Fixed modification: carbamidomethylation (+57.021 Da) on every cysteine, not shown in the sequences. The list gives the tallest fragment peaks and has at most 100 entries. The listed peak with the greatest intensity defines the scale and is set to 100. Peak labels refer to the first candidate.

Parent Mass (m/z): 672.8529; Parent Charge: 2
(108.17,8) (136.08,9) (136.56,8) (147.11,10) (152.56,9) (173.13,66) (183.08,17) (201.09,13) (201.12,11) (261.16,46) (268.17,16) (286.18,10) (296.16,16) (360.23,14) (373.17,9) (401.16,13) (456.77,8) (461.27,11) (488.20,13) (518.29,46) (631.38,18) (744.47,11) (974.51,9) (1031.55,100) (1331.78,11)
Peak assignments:
- 147.11: y1
- 173.13: int. SL-CO
- 183.08: b2-H2O
- 201.09: b2
- 201.12: int. SL
- 261.16: y2
- 286.18: a3
- 296.16: b3-H2O
- 360.23: y3
- 373.17: int. SLGD
- 401.16: int. LGDD
- 461.27: y4
- 518.29: y5
- 631.38: y6
- 974.51: y9
- 1031.55: y10
Interpretation: (+42.01)-ASLGDDLLGTVNK
Confidence: very strong, 99%
Modifications: acetylation on the N-terminus
Molecular formula: C57H97N15O22
Theoretical neutral mass: 1343.6933 Da
Observed mass: 1343.691 Da
Residues the ladder does not order: A1-S2, D5-L7

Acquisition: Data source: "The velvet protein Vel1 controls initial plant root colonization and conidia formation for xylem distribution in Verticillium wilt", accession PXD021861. Biological source: Verticillium dahliae JR2. Peptides were produced with trypsin as the protease. The data come from Q Exactive HF. Note that fragments of known charge are reported as if singly charged.